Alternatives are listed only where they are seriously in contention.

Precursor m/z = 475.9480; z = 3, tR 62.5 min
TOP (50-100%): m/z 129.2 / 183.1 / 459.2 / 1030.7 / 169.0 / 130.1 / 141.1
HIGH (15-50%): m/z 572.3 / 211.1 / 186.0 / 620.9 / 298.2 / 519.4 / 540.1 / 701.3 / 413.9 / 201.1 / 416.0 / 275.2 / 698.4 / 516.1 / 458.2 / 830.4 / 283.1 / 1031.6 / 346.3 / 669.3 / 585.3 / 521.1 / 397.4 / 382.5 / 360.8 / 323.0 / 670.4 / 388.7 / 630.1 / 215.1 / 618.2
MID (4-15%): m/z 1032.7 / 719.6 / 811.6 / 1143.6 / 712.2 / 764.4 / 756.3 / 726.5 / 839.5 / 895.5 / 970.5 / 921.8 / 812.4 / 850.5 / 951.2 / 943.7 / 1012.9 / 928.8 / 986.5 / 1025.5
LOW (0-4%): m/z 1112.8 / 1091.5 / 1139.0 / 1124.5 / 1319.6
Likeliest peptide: ANPLSLEELLAKK
Reliability: 99%
Modified residues: none; Precursor error: -1.2 ppm; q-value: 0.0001; Neutral mass: 1424.822 Da
Peak assignments: y2 (275.2), y3 (346.3), y4 (459.2), y5 (572.3), y6 (701.3), y7 (830.4), y7^2 (416.0), y8 (943.7), y9 (1030.7), y9^2 (516.1), y10 (1143.6), y11^2 (620.9), b2 (186.0), b3 (283.1), y12-17^2 or y12-18^2 (669.3), y9+i (1031.6)

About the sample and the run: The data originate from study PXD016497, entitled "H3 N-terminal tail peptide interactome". Sample: Xenopus laevis. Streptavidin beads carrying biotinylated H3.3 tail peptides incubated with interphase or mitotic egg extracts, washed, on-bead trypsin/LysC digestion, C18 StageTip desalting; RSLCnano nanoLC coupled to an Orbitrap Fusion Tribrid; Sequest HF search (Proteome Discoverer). Conditions of this sample: material: egg extract; extract: biotinylated H3.3 N-terminal tail peptide pull-down, streptavidin beads. Digestion enzyme: trypsin. The peptide ions were fragmented by HCD. Fragments were measured at unit resolution, so match them within 0.5 m/z.